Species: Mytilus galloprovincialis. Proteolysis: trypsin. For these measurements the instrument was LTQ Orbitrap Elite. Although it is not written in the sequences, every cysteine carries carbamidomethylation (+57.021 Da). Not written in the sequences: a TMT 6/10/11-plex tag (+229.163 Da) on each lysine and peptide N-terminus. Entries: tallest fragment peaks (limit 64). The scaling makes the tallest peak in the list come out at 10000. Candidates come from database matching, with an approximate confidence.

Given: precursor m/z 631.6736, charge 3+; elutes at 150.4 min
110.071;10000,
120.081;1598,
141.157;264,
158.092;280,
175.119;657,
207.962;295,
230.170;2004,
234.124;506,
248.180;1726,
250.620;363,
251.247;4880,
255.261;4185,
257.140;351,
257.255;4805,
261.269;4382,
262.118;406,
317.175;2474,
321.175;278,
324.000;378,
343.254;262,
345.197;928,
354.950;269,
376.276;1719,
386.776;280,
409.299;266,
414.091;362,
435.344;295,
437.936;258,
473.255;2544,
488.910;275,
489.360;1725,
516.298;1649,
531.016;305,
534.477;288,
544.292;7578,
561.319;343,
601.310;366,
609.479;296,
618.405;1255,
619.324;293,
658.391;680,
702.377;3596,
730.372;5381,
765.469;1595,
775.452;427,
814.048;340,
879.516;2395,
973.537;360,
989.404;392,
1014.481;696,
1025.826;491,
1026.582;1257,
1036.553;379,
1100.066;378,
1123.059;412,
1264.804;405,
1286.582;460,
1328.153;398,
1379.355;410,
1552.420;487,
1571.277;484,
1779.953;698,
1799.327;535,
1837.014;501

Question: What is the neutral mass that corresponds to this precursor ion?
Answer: Result 1891.999 Da; calc: (m/z − 1.00728) × 3.

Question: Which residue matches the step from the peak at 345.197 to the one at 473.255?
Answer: Measured gap 128.058 versus residue mass 128.059: a match to glutamine (Q).

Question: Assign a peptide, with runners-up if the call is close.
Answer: DQAWHFNFEIK (99%)

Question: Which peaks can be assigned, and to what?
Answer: 110.071 H immonium, 120.081 F immonium, 230.170 whole tag, 234.124 internal FN-28, 262.118 internal FN, 345.197 b1, 376.276 y1, 473.255 b2, 489.360 y2, 516.298 a3, 544.292 b3, 618.405 y3, 702.377 a4, 730.372 b4, 765.469 y4, 879.516 y5, 1026.582 y6

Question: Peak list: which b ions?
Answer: b1, b2, b3 and b4.

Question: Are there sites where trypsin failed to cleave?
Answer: Missed cleavages: none.